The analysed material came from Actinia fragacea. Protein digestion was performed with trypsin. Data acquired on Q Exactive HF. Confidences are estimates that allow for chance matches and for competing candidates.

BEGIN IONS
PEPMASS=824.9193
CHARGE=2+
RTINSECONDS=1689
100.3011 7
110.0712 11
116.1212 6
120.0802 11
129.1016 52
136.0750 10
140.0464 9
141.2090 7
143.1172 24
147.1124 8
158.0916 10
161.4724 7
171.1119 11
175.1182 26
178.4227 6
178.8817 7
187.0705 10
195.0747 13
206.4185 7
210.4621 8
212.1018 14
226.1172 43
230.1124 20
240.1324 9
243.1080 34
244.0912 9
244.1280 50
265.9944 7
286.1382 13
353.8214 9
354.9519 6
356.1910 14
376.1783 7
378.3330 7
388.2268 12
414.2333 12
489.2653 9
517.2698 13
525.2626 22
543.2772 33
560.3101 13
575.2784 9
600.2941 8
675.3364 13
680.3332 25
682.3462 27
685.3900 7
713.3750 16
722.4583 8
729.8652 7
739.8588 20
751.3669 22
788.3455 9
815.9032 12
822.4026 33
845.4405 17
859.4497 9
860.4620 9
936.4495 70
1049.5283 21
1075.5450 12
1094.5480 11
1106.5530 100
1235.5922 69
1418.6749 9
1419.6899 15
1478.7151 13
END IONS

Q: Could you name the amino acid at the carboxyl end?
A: The residue is arginine (R).

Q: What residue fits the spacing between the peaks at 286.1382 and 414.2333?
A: Between the peaks lies a gap of 128.0951, matching lysine (K), for which the residue mass is 128.0950.

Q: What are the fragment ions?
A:
- y_1 +R, 175.1182
- y_3 +NV, 388.2268
- y_4 +E, 517.2698
- y_5 +Y, 680.3332
- y_6 +A, 751.3669
- y_7 +A, 822.4026
- y_8 +N, 936.4495
- y_9 +L, 1049.5283
- y_9^2, 525.2626
- y_10 +G, 1106.5530
- y_11 +E, 1235.5922
- y_12^2 +K, 682.3462
- y_13 +D, 1478.7151
- y_13^2, 739.8588
- b_2 +AV, 171.1119
- b_3 +D, 286.1382
- b_4 +K, 414.2333
- b_5 +E, 543.2772
- b_6 +G, 600.2941
- b_7 +L, 713.3750
- y_1-NH3, 158.0916
- a_2, 143.1172
- prec-H2O^2, 815.9032
- int(EG), 187.0705
- int(EN), 244.0912
- int(DK), 244.1280
- int(GLNA), 356.1910
- immonium Y, 136.0750

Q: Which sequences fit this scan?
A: AVDKEGLNAAYENVR
Probability: 99%
Competing matches: -

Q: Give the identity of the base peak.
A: The ion observed at m/z 1106.5530 is y_10. It represents the last 10 residues (GLNAAYENVR), charge 1+.

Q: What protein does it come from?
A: Coactosin-like protein (LOC116289870, A0A6P8HC14, Actinia tenebrosa), residues 3 to 17.

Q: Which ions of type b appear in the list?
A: b2, b3, b4, b5, b6 and b7.

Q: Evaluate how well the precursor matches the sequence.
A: A theoretical m/z of 824.9181 puts the error at +1.5 ppm.